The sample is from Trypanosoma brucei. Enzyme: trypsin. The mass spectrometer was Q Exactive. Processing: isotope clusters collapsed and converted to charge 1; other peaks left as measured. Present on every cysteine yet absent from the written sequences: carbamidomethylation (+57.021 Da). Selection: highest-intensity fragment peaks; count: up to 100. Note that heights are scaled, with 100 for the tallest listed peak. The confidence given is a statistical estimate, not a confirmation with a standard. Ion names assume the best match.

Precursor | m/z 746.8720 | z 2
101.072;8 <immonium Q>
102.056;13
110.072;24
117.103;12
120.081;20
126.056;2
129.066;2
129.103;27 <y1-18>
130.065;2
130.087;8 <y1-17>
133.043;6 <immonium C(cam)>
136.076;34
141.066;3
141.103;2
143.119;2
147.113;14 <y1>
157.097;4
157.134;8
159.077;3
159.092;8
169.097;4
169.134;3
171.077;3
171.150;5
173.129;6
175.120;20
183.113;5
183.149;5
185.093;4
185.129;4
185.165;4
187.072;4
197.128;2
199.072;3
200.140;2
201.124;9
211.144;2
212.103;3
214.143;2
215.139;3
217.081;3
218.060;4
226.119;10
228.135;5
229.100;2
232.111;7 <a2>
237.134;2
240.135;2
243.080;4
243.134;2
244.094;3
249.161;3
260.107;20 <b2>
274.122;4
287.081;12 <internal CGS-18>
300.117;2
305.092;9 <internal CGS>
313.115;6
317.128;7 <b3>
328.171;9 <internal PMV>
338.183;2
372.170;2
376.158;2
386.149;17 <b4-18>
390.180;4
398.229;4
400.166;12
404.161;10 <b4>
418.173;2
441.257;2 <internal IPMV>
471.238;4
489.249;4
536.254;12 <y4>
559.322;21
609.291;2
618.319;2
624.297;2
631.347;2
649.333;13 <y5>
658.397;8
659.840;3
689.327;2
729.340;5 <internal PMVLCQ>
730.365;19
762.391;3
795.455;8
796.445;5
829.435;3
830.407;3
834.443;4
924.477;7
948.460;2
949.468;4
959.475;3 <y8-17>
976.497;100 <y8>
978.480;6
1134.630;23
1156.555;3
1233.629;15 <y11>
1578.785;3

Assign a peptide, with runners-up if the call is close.
VCGSIPMVLCQTK (confidence 99%)